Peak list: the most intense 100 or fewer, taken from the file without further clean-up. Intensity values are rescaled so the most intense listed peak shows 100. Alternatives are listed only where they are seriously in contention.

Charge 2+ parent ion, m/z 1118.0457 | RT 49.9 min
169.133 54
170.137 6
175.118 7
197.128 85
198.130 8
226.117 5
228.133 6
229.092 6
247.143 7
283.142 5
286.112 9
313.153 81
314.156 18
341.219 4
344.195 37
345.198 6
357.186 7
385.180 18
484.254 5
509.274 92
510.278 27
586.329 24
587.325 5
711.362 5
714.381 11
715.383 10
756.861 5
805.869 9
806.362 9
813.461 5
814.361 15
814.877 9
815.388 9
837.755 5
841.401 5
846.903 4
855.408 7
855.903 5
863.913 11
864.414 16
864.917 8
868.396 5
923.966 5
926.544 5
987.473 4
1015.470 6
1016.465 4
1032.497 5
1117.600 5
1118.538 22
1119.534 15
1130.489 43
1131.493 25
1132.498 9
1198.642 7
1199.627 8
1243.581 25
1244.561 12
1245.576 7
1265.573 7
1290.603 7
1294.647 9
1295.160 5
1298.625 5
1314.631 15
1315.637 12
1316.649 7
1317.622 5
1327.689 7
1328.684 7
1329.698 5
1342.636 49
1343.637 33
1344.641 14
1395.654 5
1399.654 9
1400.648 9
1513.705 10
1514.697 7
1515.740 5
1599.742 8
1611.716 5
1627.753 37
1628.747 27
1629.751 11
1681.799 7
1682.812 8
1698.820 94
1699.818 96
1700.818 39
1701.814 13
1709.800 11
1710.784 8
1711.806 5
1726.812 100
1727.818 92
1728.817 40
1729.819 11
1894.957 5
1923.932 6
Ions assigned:
m/z 169.133: VP-CO internal
m/z 170.137: VP-CO internal M+1
m/z 197.128: VP internal
m/z 198.130: VP internal M+1
m/z 229.092: NN internal
m/z 247.143: VF internal
m/z 283.142: a2
m/z 286.112: GNN internal
m/z 313.153: y2
m/z 314.156: y2 M+1
m/z 344.195: PVF internal
m/z 345.198: PVF internal M+1
m/z 385.180: VGNN internal
m/z 509.274: y4
m/z 510.278: y4 M+1
m/z 805.869: b14-NH3^2
m/z 855.408: b15-NH3^2
m/z 855.903: b15-NH3^2 M+1
m/z 863.913: b15^2
m/z 864.414: b15^2 M+1
m/z 864.917: b15^2 M+2
m/z 868.396: b7
m/z 987.473: a8
m/z 1015.470: b8
m/z 1016.465: b8 M+1
m/z 1130.489: b9
m/z 1131.493: b9 M+1
m/z 1132.498: b9 M+2
m/z 1243.581: b10
m/z 1342.636: b11
m/z 1343.637: b11 M+1
m/z 1344.641: b11 M+2
m/z 1399.654: b12
m/z 1400.648: b12 M+1
m/z 1513.705: b13
m/z 1514.697: b13 M+1
m/z 1627.753: b14
m/z 1628.747: b14 M+1
m/z 1629.751: b14 M+2
m/z 1698.820: a15
m/z 1699.818: a15 M+1
m/z 1700.818: a15 M+2
m/z 1701.814: a15 M+3
m/z 1709.800: b15-NH3
m/z 1726.812: b15
m/z 1727.818: b15 M+1
m/z 1728.817: b15 M+2
m/z 1729.819: b15 M+3
Putative peptide: FYTREGNFDLVGNNVPVFF - 99%
Modifications: none | Molecular formula: C106H147N25O29 | Monoisotopic mass: 2234.0797 Da | Error: -1.3 ppm | Matched intensity: 77% | Bonds covered: 10 of 18 | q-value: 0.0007 | Observed mass: 2234.077 Da

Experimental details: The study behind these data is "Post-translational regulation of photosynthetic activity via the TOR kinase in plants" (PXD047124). Sample from Nicotiana benthamiana. Sample conditions: material: leaf; treatment: vehicle (DMSO). Digestion protease: trypsin. Note that the data were acquired on Q Exactive with HCD fragmentation.